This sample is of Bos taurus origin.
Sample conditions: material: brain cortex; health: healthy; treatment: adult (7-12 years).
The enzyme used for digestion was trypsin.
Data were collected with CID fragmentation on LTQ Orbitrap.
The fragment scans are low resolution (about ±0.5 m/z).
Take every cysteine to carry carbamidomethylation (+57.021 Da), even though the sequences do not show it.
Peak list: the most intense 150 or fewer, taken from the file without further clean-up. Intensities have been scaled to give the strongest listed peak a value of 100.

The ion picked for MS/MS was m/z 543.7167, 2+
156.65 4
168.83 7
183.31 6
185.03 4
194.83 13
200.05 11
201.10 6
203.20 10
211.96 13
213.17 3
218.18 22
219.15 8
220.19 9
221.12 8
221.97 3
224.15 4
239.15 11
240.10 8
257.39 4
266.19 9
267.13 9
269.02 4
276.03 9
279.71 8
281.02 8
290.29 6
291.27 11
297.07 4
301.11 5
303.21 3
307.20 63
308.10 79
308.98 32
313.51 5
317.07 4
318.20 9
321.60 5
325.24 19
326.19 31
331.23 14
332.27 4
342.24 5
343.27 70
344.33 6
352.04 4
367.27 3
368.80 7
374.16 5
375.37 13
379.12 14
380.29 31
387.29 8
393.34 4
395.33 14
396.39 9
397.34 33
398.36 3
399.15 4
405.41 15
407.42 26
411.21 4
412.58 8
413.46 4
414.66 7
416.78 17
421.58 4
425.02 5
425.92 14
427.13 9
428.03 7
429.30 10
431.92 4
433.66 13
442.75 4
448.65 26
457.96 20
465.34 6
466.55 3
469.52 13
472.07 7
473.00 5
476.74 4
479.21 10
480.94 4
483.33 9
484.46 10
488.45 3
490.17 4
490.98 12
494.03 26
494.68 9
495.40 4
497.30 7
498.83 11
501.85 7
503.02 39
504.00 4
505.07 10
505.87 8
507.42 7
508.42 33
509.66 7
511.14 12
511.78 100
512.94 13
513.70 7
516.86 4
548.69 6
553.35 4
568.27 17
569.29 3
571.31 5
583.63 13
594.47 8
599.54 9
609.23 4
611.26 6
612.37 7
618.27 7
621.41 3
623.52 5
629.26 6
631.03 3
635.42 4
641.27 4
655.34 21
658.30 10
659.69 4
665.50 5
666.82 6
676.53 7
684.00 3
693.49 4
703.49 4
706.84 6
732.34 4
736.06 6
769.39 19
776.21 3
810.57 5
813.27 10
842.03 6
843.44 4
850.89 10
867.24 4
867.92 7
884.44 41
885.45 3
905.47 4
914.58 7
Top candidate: SDDNSYEEK
Match confidence: 0.90
Modified residues: none; Formula: C43H63N11O22; Theoretical neutral mass: 1085.4149 Da; Error: +3.6 ppm; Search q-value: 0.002; From protein: Serine--tRNA ligase, cytoplasmic (SARS1, Q9GMB8); Location: 258-266; Order not shown by the fragments: S1-D2, Y6-K9
Matched peaks:
203.20 → b2
318.20 → b3
568.27 → y4
569.29 → y4+i
655.34 → y5
769.39 → y6
884.44 → y7
885.45 → y7+i